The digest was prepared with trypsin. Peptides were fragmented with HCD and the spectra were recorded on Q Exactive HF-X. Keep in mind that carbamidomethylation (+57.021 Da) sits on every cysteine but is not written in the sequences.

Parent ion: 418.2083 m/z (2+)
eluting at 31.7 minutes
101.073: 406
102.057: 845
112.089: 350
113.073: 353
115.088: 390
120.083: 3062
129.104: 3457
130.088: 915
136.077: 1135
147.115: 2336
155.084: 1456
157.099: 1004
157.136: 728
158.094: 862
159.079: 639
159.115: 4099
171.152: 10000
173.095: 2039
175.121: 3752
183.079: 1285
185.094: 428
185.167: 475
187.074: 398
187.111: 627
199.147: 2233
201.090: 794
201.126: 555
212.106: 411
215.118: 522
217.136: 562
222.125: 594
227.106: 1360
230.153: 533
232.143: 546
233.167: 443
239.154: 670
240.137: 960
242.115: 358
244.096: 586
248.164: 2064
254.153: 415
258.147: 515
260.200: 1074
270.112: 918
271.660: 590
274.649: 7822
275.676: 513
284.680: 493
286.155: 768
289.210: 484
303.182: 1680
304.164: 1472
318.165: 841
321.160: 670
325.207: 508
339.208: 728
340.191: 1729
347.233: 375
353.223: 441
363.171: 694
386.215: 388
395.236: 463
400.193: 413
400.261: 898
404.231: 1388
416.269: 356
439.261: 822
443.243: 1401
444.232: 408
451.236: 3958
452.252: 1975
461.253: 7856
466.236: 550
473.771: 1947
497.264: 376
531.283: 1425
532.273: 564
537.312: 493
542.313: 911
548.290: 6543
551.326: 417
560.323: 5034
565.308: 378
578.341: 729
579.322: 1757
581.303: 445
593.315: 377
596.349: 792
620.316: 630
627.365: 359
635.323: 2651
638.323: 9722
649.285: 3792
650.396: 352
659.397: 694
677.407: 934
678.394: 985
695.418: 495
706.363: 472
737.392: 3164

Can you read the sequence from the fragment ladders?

Since the precursor at m/z 418.2083 has charge 2+, its neutral mass is 834.402 Da.

y ladder from the C-terminus, baseline water + proton = 19.018:
y1 175.121: +156.103 = R
y2 304.164: +129.043 = E
y3 451.236: +147.072 = F
y4 548.290: +97.054 = P
y5 635.323: +87.033 = S
y6 706.363: +71.040 = A
Spacing between the final y ion and MH+: 129.05 = E

The spectrum is assigned to EASPFER, calculated mass 834.387 Da.

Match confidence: high
Interpreted peaks: 102.057 [a1] | 112.089 [imm R-NH3] | 120.083 [imm F] | 158.094 [y1-NH3] | 173.095 [a2] | 175.121 [y1] | 183.079 [b2-H2O] | 201.090 [b2] | 270.112 [b3-H2O] | 274.649 [y4^2+] | 286.155 [y2-H2O] | 304.164 [y2] | 318.165 [y5^2+] | 451.236 [y3] | 548.290 [y4] | 635.323 [y5] | 706.363 [y6]